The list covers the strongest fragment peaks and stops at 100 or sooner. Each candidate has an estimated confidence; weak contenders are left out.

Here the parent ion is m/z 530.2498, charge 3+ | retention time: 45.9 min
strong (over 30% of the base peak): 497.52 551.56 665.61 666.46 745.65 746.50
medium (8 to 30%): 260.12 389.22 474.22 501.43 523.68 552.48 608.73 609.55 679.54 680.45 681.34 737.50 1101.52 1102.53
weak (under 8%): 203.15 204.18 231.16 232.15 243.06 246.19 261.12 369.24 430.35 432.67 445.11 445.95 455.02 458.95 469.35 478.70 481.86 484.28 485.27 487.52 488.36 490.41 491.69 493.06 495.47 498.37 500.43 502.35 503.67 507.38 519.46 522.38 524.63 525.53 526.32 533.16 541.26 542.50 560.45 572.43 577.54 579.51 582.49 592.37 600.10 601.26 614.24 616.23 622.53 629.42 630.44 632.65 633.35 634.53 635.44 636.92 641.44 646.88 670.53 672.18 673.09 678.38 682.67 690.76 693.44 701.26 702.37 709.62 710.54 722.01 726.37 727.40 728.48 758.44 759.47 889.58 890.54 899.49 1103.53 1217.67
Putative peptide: VC(cam)LDPDMEKAPEGK
Chance of being right: 0.99
Monoisotopic mass: 1587.7273 Da | Bonds covered: 10 of 13 | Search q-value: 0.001 | Order not fixed by the main ion series: P5-D6, P11-E12, G13-K14
Peak labels:
204.18	y2
232.15	a2
260.12	b2
430.35	y4
484.28	y5-17
488.36	b4
497.52	y13^3+
501.43	y5
502.35	y5 isotope
551.56	y10^2+
608.73	y11^2+
629.42	y6
665.61	y12^2+
745.65	y13^2+
758.44	y7
889.58	y8
1101.52	y10
1102.53	y10 isotope

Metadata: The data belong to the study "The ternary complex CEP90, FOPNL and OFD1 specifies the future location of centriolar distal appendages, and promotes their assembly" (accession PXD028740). Sample origin: Homo sapiens. Conditions of this sample: strain: HEK293 Flp-In T-REx; material: centrosome-nucleus complexes; extract: streptavidin pull-down (BioID). Digestion enzyme: trypsin. MS2 spectra: CID, acquired on Orbitrap Fusion. Fragment masses are of low resolution, good to about 0.5 m/z.